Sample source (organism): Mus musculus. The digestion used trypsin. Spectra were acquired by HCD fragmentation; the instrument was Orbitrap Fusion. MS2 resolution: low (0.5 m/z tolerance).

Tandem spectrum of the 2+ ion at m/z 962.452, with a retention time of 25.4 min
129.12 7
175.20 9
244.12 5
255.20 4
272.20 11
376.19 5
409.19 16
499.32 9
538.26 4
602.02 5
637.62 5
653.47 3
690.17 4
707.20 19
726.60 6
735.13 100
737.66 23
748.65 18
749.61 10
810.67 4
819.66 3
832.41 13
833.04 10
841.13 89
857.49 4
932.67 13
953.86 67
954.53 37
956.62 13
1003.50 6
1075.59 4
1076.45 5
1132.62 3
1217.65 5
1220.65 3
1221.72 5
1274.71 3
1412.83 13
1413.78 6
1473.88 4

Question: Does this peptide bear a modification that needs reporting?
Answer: Negative.

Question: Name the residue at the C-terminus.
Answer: Arginine, written R.

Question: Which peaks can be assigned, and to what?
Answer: y1 +R = 175.20; y2 +P = 272.20; y3 +H = 409.19; y4 +E = 538.26; y6 +YR = 857.49; y10(2+) = 653.47; y11(2+) +Y = 735.13; y13(2+) +PD = 841.13; b2 +NE = 244.12; b6 = 690.17; y2-NH3 = 255.20; y7-NH3 = 1003.50; y9-NH3 = 1217.65; parent-H2O(2+) = 953.86

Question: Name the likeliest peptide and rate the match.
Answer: {"NEPDYATLYYREHPR": "99%"}

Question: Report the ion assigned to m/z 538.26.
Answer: You are looking at y4 at m/z 538.26, which corresponds to the last 4 residues (EHPR), charge 1+.

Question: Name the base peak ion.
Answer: The peak at m/z 735.13 is y11(2+): the last 11 residues (YATLYYREHPR), charge 2+.

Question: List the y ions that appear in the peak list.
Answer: y1, y2, y3, y4, y6, y10, y11 and y13.

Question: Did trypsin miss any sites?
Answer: The missed-cleavage count is 1, with no cut after R11.